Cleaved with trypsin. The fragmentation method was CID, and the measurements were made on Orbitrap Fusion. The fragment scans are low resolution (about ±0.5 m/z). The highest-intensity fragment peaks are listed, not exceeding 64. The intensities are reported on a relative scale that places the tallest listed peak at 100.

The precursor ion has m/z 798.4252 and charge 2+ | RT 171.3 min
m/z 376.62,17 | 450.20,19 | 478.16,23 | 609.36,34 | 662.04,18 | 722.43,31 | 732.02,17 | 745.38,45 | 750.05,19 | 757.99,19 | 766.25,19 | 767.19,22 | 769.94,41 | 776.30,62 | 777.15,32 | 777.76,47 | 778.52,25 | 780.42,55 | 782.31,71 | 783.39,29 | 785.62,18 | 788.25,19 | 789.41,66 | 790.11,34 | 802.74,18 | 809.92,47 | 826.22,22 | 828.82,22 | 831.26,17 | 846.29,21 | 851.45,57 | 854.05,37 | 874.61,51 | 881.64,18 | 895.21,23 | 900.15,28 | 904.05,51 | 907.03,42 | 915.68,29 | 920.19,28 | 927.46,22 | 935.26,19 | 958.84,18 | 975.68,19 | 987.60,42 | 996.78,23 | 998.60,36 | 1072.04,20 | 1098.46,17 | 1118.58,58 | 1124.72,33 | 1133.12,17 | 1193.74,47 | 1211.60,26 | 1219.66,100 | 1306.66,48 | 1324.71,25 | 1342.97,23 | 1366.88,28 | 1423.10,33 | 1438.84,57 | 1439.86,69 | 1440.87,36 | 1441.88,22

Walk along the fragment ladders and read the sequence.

The precursor appears at m/z 798.4252 with charge 2+; its neutral mass is 1594.836 Da.

y ions read from the C-terminal end; the starting point is water plus a proton (19.018):
y(n) 745.38: +726.36 = a stretch of undetermined residues
y(n) 874.61: +129.23 = E
y(n) 987.60: +112.99 = L/I
y(n) 1118.58: +130.98 = M
y(n) 1219.66: +101.08 = T
The last y ion falls 376.18 short of MH+, which corresponds to F with the terminal +229.16

b ions, from the N-terminus, starting at a proton (1.007):
b(n) 609.36: +608.35 = a stretch of undetermined residues
b(n) 722.43: +113.07 = L/I
b(n) 851.45: +129.02 = E
b(n) 1124.72: +273.27 = a gap that may be C(+57.02) + L/I, or S + W (this step gives no order)
b(n) 1211.60: +86.88 = S
b(n) 1324.71: +113.11 = L/I
From: last b ion; to: whole peptide (MH+ - H2O); difference: 253.12 = a gap that may be P + R (this step gives no order)

Putting the steps together: [TMT6plex]-FTMLE{273.27}SL{253.12}. This is not a full sequence. Each L may be isoleucine.

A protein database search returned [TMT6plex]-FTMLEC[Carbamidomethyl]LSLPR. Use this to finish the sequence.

C[Carbamidomethyl]L accounts for the 273.27 gap (calc. 273.115).
PR accounts for the 253.12 gap (calc. 253.154).
Peptide mass: 1594.841 Da (calculated).

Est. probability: 0.99
Ions assigned:
- 745.38: y6
- 874.61: y7
- 987.60: y8
- 1118.58: y9
- 1219.66: y10
- 609.36: b3
- 722.43: b4
- 851.45: b5
- 1124.72: b7
- 1211.60: b8
- 1324.71: b9
- 1306.66: b9-H2O
- 450.20: a2
- 789.41: p-H2O++